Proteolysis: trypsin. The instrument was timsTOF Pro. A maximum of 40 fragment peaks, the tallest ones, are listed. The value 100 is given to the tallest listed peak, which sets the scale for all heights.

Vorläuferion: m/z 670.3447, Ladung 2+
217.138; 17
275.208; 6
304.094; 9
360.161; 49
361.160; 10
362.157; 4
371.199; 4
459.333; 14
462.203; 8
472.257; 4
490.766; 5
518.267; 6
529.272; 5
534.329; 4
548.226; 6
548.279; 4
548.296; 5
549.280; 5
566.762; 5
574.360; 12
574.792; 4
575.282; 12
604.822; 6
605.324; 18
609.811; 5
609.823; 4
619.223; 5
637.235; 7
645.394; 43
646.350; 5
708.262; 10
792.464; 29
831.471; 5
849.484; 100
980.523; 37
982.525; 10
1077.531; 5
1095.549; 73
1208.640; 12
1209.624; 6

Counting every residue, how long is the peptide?
12 amino acid residues.

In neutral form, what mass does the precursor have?
Result 1338.675 Da; calc: (m/z − 1.00728) × 2.

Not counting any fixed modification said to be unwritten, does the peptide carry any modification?
Modifications to report: none.

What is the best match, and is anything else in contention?
MLDMGFADAIKK
Confidence: 0.99

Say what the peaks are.
217.138,a2+
275.208,y2+
304.094,internal-DMG
360.161,b3+
459.333,y4+
490.766,y9++
548.226,b5+
548.279,y10++
574.360,y5+
604.822,y11++
645.394,y6+
792.464,y7+
831.471,y8-H2O+
849.484,y8+
980.523,y9+
1077.531,y10-H2O+
1095.549,y10+
1208.640,y11+

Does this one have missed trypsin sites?
Number missed: 1, directly after K11.

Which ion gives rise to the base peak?
That's y8+ at m/z 849.484, in other words the last 8 residues (GFADAIKK), charge 1+.

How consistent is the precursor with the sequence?
Since the calculated m/z is 670.3411, the error works out to +5.4 ppm.